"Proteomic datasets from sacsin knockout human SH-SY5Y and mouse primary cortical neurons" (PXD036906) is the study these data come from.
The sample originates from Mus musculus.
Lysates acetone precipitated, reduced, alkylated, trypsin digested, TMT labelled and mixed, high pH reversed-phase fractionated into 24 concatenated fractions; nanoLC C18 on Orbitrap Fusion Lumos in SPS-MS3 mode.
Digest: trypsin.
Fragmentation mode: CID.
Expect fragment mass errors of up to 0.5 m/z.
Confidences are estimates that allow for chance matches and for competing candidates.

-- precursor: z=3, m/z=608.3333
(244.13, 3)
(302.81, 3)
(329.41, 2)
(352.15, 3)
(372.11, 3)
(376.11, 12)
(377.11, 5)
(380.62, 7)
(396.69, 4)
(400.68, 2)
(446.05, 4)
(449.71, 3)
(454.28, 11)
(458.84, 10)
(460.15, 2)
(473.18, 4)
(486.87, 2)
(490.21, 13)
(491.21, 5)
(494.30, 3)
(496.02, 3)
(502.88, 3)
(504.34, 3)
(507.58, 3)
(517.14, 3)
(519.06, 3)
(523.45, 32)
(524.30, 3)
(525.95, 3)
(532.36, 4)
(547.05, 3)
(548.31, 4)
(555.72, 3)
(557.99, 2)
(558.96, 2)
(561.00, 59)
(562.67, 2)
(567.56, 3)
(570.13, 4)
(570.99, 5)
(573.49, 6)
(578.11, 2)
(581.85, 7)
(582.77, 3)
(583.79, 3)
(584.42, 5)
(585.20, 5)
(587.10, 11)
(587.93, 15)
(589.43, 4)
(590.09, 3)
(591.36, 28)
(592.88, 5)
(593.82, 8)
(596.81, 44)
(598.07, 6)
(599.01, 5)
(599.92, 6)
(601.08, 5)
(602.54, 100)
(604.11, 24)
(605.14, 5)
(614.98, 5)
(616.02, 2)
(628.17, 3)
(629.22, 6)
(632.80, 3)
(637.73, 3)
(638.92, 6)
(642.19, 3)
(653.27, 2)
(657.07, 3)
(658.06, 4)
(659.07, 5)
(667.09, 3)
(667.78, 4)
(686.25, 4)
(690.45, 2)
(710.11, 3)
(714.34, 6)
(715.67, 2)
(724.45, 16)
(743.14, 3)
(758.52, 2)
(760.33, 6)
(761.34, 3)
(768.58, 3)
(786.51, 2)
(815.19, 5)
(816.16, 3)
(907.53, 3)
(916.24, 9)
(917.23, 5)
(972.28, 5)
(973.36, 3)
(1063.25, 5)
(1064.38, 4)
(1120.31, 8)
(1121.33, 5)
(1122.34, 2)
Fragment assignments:
376.11 → y1
454.28 → y6++
458.84 → b6++
490.21 → y2
491.21 → y2 13C
523.45 → b7-H2O++
561.00 → b8++
587.10 → y3-NH3
602.54 → p-H2O+++
604.11 → y3
605.14 → y3 13C
629.22 → b4
724.45 → b11++
760.33 → y5
761.34 → y5 13C
815.19 → b5
816.16 → b5 13C
916.24 → b6
917.23 → b6 13C
ID: [+229.1629]-NGEVWTFGVNNK[+229.1629]
Match confidence: 0.99
Competing matches: none found
Mods: a TMT 6/10/11-plex tag on the N-terminus and a TMT 6/10/11-plex tag on K12
Calculated monoisotopic mass: 1821.9779 Da
Precursor mass error: +0.1 ppm
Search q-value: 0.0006
Organism: Mus musculus
Residues whose order the peaks leave open: N1-V4